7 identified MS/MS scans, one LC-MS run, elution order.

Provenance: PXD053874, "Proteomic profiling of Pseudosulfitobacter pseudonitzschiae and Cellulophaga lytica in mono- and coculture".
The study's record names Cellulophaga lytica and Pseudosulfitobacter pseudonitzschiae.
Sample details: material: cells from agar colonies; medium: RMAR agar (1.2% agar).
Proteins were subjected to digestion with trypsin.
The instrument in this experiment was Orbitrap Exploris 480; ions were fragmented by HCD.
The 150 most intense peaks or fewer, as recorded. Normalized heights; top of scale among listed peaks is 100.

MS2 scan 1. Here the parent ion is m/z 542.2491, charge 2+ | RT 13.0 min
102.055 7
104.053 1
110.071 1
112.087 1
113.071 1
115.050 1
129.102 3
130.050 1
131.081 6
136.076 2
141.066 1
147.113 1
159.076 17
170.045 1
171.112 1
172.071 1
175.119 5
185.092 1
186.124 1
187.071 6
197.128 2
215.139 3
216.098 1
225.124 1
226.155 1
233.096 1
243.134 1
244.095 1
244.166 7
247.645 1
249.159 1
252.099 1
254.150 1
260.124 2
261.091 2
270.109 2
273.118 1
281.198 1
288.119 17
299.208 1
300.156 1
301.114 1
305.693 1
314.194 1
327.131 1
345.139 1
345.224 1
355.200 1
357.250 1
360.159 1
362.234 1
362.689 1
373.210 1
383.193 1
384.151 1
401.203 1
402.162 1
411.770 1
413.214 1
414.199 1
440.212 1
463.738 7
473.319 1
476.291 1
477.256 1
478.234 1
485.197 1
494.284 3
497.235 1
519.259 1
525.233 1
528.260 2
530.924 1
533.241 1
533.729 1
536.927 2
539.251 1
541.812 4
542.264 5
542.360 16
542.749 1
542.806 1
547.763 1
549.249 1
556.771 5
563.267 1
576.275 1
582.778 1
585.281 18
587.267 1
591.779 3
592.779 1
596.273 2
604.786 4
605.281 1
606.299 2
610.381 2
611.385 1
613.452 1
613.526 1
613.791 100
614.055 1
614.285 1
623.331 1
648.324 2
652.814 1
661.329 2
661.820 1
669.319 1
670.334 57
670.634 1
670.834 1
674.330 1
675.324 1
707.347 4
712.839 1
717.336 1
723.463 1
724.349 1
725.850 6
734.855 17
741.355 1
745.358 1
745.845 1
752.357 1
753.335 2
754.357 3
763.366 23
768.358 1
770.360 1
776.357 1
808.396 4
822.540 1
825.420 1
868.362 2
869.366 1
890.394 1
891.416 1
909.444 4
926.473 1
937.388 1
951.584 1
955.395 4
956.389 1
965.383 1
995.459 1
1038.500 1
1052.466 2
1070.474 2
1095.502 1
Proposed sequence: KSDGFEMNR - 0.90
Modified residues: none
Molecular formula: C44H70N14O16S
Error: +2.0 ppm
Bond coverage: 5 of 8
Protein: Cytochrome c class I (Celly_1057, F0RET1)
Protein positions: 25-33
Ion assignments:
mz,ion
175.12,y1
549.25,y4
753.34,y6
868.36,y7
955.40,y8
937.39,y8-H2O
533.24,parent-H2O++
533.73,parent-NH3++
102.06,E immonium
104.05,M immonium
112.09,R-NH3 immonium
869.37,y7 isotope
Further peaks fit a co-eluting peptide: MEVIHKIGR, 2+, precursor 541.81. Ions: b2 261.09, y3 345.22, b3 360.16, y4 473.32, y5 610.38, y6 723.46

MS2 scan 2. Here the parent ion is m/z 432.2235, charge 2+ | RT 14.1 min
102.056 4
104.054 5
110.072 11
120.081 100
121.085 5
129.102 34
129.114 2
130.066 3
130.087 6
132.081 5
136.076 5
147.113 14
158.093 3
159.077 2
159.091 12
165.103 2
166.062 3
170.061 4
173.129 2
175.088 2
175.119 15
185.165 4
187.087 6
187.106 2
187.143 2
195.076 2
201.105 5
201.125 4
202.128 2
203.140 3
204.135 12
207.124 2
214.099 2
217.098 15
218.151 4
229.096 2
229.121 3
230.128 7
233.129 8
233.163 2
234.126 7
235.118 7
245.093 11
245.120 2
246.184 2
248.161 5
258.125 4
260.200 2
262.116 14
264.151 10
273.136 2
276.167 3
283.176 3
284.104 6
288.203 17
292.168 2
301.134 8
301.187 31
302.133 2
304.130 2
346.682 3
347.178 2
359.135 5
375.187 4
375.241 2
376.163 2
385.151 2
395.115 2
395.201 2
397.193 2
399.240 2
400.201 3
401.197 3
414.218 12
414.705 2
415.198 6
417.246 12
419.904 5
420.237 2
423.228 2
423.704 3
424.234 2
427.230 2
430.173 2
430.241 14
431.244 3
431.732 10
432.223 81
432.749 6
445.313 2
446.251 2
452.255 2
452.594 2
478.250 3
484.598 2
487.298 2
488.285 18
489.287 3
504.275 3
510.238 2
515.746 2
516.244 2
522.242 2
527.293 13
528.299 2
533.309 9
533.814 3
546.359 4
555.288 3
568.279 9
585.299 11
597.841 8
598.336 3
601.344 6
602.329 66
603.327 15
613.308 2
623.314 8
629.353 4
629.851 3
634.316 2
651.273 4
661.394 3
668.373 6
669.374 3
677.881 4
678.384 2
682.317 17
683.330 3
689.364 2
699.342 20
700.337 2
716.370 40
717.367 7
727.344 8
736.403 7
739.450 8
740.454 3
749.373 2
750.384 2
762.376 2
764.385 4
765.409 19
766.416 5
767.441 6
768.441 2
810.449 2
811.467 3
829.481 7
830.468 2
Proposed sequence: FNNAELR - 0.99
Modified residues: none
Molecular formula: C37H58N12O12
Error: +3.2 ppm
Bond coverage: 6 of 6
Ion assignments:
mz,ion
175.12,y1
288.20,y2
417.25,y3
488.29,y4
602.33,y5
716.37,y6
262.12,b2
376.16,b3
158.09,y1-NH3
399.24,y3-H2O
585.30,y5-NH3
699.34,y6-NH3
245.09,b2-NH3
359.14,b3-NH3
430.17,b4-NH3
234.13,a2
423.70,parent-NH3++
432.22,parent++
229.10,internal-NN
102.06,E immonium
120.08,F immonium
129.11,R immonium
121.09,F immonium isotope
489.29,y4 isotope
603.33,y5 isotope
717.37,y6 isotope

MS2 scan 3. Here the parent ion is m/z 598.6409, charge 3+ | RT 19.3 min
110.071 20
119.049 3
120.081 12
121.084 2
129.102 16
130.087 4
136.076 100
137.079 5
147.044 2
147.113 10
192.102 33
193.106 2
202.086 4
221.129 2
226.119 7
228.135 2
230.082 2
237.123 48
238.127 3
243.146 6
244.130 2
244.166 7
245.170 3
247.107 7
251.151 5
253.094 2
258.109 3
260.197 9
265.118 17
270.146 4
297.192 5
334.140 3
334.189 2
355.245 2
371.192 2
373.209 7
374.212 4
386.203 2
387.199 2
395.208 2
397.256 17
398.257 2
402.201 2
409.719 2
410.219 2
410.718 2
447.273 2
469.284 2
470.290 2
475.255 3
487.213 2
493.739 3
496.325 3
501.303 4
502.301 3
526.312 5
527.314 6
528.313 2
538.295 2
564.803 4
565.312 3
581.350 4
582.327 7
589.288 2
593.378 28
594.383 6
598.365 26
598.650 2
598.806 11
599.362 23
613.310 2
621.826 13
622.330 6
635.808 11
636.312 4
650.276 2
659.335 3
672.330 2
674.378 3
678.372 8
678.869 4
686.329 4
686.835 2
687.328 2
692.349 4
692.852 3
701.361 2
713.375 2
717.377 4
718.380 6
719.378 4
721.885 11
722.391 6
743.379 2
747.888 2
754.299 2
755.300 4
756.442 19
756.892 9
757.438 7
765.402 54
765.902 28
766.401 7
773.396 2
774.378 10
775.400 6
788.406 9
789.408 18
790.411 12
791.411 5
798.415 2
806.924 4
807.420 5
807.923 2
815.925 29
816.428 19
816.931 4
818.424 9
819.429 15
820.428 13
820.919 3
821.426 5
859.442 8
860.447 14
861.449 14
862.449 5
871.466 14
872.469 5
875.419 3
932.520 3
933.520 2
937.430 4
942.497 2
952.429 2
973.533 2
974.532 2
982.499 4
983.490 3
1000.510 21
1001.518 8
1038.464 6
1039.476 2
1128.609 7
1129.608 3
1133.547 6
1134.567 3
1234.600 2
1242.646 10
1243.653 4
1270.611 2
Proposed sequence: YTSSINKEDYPVHLK - 0.99
Modified residues: none
Molecular formula: C81H124N20O26
Error: +0.7 ppm
Bond coverage: 14 of 14
Protein: Alanine racemase (Celly_1183, F0RG45)
Protein positions: 115-129
Ion assignments:
mz,ion
147.11,y1
260.20,y2
397.26,y3
496.33,y4
593.38,y5
297.19,y5++
756.44,y6
871.47,y7
1000.51,y8
1128.61,y9
564.80,y9++
1242.65,y10
621.83,y10++
678.37,y11++
721.89,y12++
765.40,y13++
815.93,y14++
265.12,b2
1038.46,b9
129.10,y1-H2O
130.09,y1-NH3
982.50,y8-H2O
983.49,y8-NH3
613.31,y10-NH3++
713.38,y12-NH3++
756.89,y13-NH3++
806.92,y14-H2O++
807.42,y14-NH3++
247.11,b2-H2O
334.14,b3-H2O
237.12,a2
228.14,internal-IN
243.15,internal-NK
251.15,internal-HL
334.19,internal-PVH
402.20,internal-SSIN
447.27,internal-PVHL
487.21,internal-NKED
110.07,H immonium
136.08,Y immonium
137.08,Y immonium isotope
238.13,a2 isotope
398.26,y3 isotope
594.38,y5 isotope
622.33,y10++ isotope
678.87,y11++ isotope
722.39,y12++ isotope
765.90,y13++ isotope
766.40,y13++ 2nd isotope
807.92,y14-NH3++ isotope
816.43,y14++ isotope
816.93,y14++ 2nd isotope
872.47,y7 isotope
1001.52,y8 isotope
1039.48,b9 isotope
1129.61,y9 isotope
1243.65,y10 isotope

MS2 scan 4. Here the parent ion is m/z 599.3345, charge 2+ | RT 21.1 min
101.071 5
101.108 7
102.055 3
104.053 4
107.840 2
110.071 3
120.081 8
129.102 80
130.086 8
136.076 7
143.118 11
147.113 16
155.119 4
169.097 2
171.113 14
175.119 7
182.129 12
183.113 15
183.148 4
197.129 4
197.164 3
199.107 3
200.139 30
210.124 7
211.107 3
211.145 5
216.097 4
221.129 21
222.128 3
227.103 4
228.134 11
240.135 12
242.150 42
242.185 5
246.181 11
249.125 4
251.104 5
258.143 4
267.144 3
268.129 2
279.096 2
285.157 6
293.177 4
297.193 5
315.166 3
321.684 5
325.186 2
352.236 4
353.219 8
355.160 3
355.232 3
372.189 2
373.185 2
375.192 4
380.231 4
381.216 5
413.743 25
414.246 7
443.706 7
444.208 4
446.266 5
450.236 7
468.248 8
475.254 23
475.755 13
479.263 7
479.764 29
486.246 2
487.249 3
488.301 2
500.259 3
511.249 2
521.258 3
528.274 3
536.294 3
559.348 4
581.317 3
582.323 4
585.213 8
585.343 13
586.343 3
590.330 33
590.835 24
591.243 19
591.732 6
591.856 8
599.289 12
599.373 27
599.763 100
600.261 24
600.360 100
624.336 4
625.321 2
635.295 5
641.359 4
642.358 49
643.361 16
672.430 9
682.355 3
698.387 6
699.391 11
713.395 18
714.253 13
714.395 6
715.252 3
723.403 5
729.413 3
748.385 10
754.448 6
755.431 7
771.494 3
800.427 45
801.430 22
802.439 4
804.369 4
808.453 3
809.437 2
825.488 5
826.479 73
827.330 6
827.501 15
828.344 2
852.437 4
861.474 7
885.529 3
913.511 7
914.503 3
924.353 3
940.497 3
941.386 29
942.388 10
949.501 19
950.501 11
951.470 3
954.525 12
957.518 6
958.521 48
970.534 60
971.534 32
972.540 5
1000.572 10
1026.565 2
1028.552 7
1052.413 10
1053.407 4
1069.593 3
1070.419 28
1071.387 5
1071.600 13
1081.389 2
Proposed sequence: QVGLSAPAVAER - 0.99
Modified residues: none
Molecular formula: C51H88N16O17
Error: +2.6 ppm
Bond coverage: 7 of 11
Protein: Transcriptional regulator, AsnC family (Celly_0351, F0RHS7)
Protein positions: 30-41
Ion assignments:
mz,ion
175.12,y1
642.36,y6
321.68,y6++
713.40,y7
800.43,y8
913.51,y9
970.53,y10
1069.59,y11
228.13,b2
285.16,b3
528.27,y5-NH3
210.12,b2-H2O
211.11,b2-NH3
267.14,b3-H2O
268.13,b3-NH3
380.23,b4-H2O
381.22,b4-NH3
468.25,b5-NH3
101.07,a1
200.14,a2
590.33,parent-H2O++
240.14,internal-APA
242.15,internal-AVA
258.14,internal-GLS
102.06,E immonium
590.84,parent-H2O++ isotope
643.36,y6 isotope
714.40,y7 isotope
801.43,y8 isotope
802.44,y8 2nd isotope
971.53,y10 isotope
972.54,y10 2nd isotope

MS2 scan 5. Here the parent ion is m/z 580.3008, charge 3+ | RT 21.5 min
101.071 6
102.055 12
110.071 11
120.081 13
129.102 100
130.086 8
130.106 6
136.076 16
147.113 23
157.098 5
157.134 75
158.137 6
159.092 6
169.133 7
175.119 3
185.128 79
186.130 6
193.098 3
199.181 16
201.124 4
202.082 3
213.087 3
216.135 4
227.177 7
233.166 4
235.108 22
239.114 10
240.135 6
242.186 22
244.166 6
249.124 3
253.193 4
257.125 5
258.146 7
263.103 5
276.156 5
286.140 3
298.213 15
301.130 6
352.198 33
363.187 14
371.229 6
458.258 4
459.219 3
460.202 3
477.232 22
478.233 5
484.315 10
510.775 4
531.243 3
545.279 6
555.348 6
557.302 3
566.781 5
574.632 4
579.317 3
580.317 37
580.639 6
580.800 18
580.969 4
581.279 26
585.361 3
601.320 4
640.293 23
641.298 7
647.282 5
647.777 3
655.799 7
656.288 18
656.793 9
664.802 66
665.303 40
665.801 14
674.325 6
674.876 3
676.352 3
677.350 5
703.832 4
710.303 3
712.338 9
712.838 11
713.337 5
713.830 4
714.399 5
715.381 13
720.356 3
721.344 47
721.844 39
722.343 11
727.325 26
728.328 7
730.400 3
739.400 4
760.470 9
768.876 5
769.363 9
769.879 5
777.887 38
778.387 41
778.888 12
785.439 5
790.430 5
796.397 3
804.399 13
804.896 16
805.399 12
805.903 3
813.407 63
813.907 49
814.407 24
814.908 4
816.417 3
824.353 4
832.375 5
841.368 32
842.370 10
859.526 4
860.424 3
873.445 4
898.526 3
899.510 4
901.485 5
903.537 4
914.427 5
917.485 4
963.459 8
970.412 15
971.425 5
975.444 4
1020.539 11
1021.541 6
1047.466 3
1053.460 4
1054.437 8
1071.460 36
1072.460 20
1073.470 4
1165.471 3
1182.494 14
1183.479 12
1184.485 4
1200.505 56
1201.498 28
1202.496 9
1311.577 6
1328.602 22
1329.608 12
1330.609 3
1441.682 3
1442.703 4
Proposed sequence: IAILKETENSYNSEK - 0.99
Modified residues: none
Molecular formula: C75H123N19O28
Error: +1.2 ppm
Bond coverage: 14 of 14
Protein: Transcriptional regulator, LacI family (Celly_0704, F0RBS2)
Protein positions: 185-199
Ion assignments:
mz,ion
147.11,y1
276.16,y2
363.19,y3
477.23,y4
640.29,y5
727.33,y6
841.37,y7
970.41,y8
1071.46,y9
1200.51,y10
1328.60,y11
664.80,y11++
1441.68,y12
721.34,y12++
777.89,y13++
813.41,y14++
185.13,b2
298.21,b3
898.53,b8
129.10,y1-H2O
130.09,y1-NH3
258.15,y2-H2O
459.22,y4-H2O
460.20,y4-NH3
710.30,y6-NH3
1054.44,y9-NH3
1182.49,y10-H2O
1183.48,y10-NH3
1311.58,y11-NH3
655.80,y11-H2O++
656.29,y11-NH3++
712.34,y12-H2O++
712.84,y12-NH3++
768.88,y13-H2O++
804.40,y14-H2O++
804.90,y14-NH3++
157.13,a2
199.18,internal-IL-CO
202.08,internal-NS
227.18,internal-IL
242.19,internal-LK
371.23,internal-LKE
484.32,internal-ILKE
102.06,E immonium
136.08,Y immonium
130.11,y1-H2O isotope
158.14,a2 isotope
186.13,b2 isotope
478.23,y4 isotope
641.30,y5 isotope
656.79,y11-NH3++ isotope
665.30,y11++ isotope
665.80,y11++ 2nd isotope
713.34,y12-NH3++ isotope
721.84,y12++ isotope
722.34,y12++ 2nd isotope
728.33,y6 isotope
778.39,y13++ isotope
778.89,y13++ 2nd isotope
805.40,y14-NH3++ isotope
805.90,y14-NH3++ 2nd isotope
813.91,y14++ isotope
814.41,y14++ 2nd isotope
814.91,y14++ 3rd isotope
842.37,y7 isotope
1072.46,y9 isotope
1073.47,y9 2nd isotope
1184.49,y10-NH3 isotope
1201.50,y10 isotope
1202.50,y10 2nd isotope
1329.61,y11 isotope
1330.61,y11 2nd isotope

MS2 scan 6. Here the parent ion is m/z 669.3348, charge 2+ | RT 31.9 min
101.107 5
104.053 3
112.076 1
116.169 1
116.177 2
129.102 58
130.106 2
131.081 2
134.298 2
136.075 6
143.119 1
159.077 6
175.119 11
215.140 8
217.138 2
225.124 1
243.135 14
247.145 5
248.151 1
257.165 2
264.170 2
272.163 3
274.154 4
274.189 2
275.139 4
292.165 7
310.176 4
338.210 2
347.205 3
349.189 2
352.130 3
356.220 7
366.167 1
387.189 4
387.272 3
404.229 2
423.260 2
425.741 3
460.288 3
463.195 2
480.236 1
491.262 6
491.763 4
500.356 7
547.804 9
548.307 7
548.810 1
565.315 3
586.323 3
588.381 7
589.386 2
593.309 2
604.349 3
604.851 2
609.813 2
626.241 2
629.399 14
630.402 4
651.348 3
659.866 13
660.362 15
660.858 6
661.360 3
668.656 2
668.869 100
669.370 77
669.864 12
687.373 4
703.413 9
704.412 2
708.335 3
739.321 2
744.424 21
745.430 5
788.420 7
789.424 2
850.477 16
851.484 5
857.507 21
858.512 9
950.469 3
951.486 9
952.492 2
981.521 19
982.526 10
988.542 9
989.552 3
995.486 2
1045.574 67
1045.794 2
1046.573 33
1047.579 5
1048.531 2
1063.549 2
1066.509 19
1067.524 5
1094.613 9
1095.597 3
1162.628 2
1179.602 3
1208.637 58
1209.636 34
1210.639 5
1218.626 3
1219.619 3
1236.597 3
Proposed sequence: TGIDYTTYLYK - 0.90
Modified residues: none
Molecular formula: C63H92N12O20
Error: -0.0 ppm
Bond coverage: 8 of 10
Protein: Transaldolase (Celly_2666, F0R9Y8)
Protein positions: 177-187
Ion assignments:
mz,ion
310.18,y2
423.26,y3
586.32,y4
687.37,y5
788.42,y6
951.49,y7
1066.51,y8
1179.60,y9
159.08,b2
272.16,b3
387.19,b4
129.10,y1-H2O
292.17,y2-H2O
609.81,y10-H2O++
131.08,a2
101.11,K immonium
136.08,Y immonium
130.11,y1-H2O isotope
789.42,y6 isotope
952.49,y7 isotope

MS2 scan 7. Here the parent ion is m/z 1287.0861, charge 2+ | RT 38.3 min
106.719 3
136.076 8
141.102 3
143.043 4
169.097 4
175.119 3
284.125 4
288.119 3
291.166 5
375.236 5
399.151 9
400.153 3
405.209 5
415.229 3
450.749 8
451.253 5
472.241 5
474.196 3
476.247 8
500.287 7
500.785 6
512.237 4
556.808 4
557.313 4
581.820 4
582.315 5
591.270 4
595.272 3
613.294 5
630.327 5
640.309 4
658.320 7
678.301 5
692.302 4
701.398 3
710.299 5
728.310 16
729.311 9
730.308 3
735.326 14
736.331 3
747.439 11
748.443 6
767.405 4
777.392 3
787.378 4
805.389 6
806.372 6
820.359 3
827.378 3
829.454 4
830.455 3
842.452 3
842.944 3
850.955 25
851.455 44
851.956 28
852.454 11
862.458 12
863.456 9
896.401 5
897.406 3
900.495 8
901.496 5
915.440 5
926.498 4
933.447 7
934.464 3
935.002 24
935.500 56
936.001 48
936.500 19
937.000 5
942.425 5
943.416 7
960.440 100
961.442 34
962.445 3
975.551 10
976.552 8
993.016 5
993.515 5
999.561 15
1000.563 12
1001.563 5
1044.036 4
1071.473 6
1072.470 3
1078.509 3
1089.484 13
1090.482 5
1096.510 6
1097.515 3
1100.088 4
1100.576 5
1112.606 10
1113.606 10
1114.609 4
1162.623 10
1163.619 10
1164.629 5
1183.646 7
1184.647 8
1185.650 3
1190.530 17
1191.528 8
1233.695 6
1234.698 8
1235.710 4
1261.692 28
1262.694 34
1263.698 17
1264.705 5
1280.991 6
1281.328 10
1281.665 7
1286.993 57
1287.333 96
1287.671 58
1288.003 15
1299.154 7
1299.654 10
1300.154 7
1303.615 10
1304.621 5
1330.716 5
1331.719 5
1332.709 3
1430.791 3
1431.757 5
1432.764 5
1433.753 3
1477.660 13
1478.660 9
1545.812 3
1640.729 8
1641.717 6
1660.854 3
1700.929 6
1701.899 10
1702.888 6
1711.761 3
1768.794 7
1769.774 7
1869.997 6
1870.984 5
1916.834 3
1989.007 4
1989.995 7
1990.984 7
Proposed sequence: LATGEWFGAYC[+71.0371]LTEPGAGSDANSGK - 0.90
Protein: Butyryl-CoA dehydrogenase (Celly_2543, F0RIL6)
Protein positions: 140-164
Ion assignments:
mz,ion
291.17,y3
405.21,y4
476.25,y5
591.27,y6
678.30,y7
735.33,y8
806.37,y9
960.44,y11
1089.48,y12
1190.53,y13
1303.62,y14
1477.66,y15
1640.73,y16
1711.76,y17
1768.79,y18
472.24,b5
658.32,b6
805.39,b7
933.45,b9
1096.51,b10
942.43,y11-H2O
943.42,y11-NH3
1071.47,y12-H2O
640.31,b6-H2O
787.38,b7-H2O
915.44,b9-H2O
1078.51,b10-H2O
630.33,a6
777.39,a7
284.13,internal-EPG
288.12,internal-TGE
474.20,internal-TGEW
136.08,Y immonium
736.33,y8 isotope
961.44,y11 isotope
962.45,y11 2nd isotope
1072.47,y12-H2O isotope
1090.48,y12 isotope
1097.52,b10 isotope
1191.53,y13 isotope
1304.62,y14 isotope
1478.66,y15 isotope
Further peaks fit a co-eluting peptide: RGSITSVQAVYVPADDLTDPAPATTFAHLDATTVLSR, 3+, precursor 1286.33. Ions: y1 175.12, y3 375.24, b7 701.40, y7 747.44, b8 829.45, y8 862.46, b9 900.50, y9 975.55, b10 999.56, y10 1112.61, b11 1162.62, y11 1183.65, b12 1261.69, y12 1330.72, y13 1431.76, b19 1989.01